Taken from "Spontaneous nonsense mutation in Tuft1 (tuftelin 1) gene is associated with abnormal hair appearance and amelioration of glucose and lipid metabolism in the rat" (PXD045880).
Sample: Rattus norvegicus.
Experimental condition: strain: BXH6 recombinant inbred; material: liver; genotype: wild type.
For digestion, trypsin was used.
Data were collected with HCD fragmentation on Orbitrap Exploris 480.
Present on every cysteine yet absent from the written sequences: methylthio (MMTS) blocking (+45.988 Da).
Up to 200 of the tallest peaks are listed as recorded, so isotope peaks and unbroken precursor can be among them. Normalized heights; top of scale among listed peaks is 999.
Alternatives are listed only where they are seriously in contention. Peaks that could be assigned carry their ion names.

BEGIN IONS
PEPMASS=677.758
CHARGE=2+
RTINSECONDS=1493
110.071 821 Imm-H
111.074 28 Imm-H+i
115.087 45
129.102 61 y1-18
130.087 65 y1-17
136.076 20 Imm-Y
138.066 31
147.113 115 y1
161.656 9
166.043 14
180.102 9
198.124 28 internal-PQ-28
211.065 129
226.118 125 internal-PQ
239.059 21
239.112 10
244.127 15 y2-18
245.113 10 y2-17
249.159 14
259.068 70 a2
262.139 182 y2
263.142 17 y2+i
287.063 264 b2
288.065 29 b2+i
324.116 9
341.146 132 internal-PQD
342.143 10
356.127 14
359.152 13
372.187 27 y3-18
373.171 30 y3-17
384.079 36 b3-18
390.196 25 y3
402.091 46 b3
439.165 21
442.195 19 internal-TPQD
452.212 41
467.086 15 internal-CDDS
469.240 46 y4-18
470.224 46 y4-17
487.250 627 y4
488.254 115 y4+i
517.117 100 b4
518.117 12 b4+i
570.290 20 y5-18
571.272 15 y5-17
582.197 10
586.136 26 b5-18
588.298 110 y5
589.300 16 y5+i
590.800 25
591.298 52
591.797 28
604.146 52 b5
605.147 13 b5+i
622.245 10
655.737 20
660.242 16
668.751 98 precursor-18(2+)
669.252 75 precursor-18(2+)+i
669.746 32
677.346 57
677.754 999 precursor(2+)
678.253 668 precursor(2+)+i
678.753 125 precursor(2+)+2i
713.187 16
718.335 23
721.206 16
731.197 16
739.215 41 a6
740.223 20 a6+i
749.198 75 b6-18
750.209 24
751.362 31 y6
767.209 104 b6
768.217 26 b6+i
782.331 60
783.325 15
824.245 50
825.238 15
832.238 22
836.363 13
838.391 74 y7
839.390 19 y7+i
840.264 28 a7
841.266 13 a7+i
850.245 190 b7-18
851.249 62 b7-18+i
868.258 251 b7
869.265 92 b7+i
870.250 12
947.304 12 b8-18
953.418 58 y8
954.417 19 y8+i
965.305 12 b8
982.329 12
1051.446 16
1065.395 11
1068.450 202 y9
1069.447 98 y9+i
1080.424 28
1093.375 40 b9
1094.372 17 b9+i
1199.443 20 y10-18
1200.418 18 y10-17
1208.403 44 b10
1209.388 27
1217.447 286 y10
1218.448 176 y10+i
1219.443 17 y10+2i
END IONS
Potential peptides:
* HCDDSYTPQDK: high, 99%
Share of listed intensity explained: 88%
Bond coverage: 10 of 10
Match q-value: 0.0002
Protein: Oxygen-dependent coproporphyrinogen-III oxidase, mitochondrial (Cpox, Q3B7D0)
Location: 361-371
Organism: Rattus norvegicus
Precursor neutral mass: 1353.501 Da
Stretches of unproven order: none